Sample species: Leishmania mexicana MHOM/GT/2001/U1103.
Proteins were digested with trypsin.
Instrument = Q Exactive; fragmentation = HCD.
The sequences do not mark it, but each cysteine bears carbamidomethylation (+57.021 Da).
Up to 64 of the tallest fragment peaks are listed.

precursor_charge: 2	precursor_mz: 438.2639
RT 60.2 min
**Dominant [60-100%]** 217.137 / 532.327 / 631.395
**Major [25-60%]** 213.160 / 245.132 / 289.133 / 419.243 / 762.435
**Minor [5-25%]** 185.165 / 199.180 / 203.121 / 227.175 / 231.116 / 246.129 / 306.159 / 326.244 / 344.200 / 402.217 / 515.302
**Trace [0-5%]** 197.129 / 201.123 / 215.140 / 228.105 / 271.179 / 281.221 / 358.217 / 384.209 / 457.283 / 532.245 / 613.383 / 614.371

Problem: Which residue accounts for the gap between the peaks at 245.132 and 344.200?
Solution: The separation is 99.068, consistent with valine (V) at residue mass 99.068.

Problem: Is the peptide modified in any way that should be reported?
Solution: The answer is no.

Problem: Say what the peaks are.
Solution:
- y2 +MR, 306.159
- y3 +L, 419.243
- y4 +L, 532.327
- y5 +V, 631.395
- y6 +M, 762.435
- b2 +LM, 245.132
- b3 +V, 344.200
- b4 +L, 457.283
- y2-NH3, 289.133
- y3-NH3, 402.217
- y4-NH3, 515.302
- y5-NH3, 614.371
- a2, 217.137
- int VL-CO, 185.165
- int LL-CO, 199.180
- int MV-CO, 203.121
- int VL, 213.160
- int LL, 227.175
- int MV, 231.116
- int VLL, 326.244
- int LLM, 358.217

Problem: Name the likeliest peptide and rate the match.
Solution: LMVLLMR - 99%

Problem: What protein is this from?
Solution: Soluble NSF attachment protein, SNAP family protein (LMXM_02_0310, E9AJJ4), residues 506 to 512.

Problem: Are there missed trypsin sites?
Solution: The peptide contains none.

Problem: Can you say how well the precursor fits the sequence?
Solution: The expected m/z is 438.2639, making the error 0.0 ppm.